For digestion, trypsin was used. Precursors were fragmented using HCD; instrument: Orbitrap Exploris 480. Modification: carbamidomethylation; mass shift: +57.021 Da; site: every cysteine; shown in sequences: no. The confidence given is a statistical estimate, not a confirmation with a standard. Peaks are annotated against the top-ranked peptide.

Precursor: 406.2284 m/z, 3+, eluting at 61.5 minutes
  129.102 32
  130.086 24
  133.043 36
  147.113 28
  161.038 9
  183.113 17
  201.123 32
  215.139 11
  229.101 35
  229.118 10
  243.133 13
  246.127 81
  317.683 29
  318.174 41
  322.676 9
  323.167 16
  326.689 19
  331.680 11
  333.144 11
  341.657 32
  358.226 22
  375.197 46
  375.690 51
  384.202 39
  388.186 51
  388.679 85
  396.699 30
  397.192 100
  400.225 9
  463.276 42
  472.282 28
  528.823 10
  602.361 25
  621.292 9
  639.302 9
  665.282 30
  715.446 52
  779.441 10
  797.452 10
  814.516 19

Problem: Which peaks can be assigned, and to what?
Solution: {"147.113": "y1", "602.361": "y5", "715.446": "y6", "358.226": "y6++", "814.516": "y7", "472.282": "y8++", "528.823": "y9++", "129.102": "y1-H2O", "130.086": "y1-NH3", "463.276": "y8-H2O++", "133.043": "a1", "246.127": "a2", "400.225": "precursor-H2O+++"}

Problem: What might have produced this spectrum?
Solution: CLEVLERGLK (prob. 99%)

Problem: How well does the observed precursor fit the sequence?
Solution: m/z (calc) = 406.2288; error = -1.0 ppm.

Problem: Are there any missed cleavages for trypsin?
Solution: The count is 1, after R7.

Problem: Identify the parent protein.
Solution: Pre-mRNA-processing factor 39 isoform X1 (LOC113504863, A0A7E5WSK8), residues 463 to 472.

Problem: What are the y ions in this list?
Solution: y1, y5, y6, y7, y8 and y9.